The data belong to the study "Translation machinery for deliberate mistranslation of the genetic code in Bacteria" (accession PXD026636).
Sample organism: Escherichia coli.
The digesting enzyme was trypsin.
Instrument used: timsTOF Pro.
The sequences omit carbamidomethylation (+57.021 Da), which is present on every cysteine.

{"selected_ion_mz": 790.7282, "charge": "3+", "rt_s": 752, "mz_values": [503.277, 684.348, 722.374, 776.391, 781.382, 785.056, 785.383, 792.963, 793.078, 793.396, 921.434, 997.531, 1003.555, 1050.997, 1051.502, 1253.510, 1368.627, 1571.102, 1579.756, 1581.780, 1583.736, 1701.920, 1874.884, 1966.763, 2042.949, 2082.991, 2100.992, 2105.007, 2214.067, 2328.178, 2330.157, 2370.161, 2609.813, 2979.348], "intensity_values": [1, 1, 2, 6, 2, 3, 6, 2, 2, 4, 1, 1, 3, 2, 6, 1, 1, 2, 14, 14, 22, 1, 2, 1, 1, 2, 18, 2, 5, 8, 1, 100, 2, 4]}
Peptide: [Carbamyl]-LLPEHDVAYDGNPLAQQHGPR (outside chance)
Annotation: {"precursor": 2370.161, "y19": 2100.992, "y7-NH3": 776.391, "y20": 2214.067, "y7": 793.396, "precursor-NH3^3+": 785.056, "y9": 1003.555, "y6": 722.374, "y19^2+": 1050.997, "y19-H2O": 2082.991, "y17": 1874.884}